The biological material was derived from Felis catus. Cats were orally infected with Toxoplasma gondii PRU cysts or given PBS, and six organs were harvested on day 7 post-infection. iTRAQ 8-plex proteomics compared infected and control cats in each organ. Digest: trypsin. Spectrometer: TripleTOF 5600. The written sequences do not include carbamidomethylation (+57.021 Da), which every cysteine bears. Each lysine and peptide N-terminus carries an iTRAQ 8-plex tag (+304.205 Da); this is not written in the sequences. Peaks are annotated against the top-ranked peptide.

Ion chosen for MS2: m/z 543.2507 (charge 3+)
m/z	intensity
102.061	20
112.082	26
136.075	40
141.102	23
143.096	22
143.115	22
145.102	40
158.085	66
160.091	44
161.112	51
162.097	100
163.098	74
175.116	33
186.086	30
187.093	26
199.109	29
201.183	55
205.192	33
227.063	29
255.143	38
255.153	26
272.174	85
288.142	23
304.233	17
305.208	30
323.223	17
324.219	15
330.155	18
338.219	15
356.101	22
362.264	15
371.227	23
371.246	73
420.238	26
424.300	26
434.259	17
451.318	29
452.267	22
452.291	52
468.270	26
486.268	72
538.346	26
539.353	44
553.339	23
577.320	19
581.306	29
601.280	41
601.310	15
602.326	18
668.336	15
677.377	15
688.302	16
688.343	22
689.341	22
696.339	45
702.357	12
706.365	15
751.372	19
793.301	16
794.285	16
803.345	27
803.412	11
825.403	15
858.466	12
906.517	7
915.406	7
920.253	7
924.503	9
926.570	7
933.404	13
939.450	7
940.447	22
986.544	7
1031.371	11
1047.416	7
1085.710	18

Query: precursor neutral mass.
1626.730 Da, where the mass equals 3 times (m/z − 1.00728).

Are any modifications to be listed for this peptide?
None to report.

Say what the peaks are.
175.116 → y1 +R
272.174 → y2 +P
371.246 → y3 +V
486.268 → y4 +D
803.345 → y7 +DSD
1047.416 → y9 +DE
696.339 → b3 +FED
825.403 → b4 +E
255.143 → y2-17
553.339 → a2

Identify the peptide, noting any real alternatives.
FEDEDSDDVPR 99%

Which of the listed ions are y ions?
y1, y2, y3, y4, y7 and y9.

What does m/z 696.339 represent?
m/z 696.339 is labelled b3, which refers to the first 3 residues (FED), charge 1+.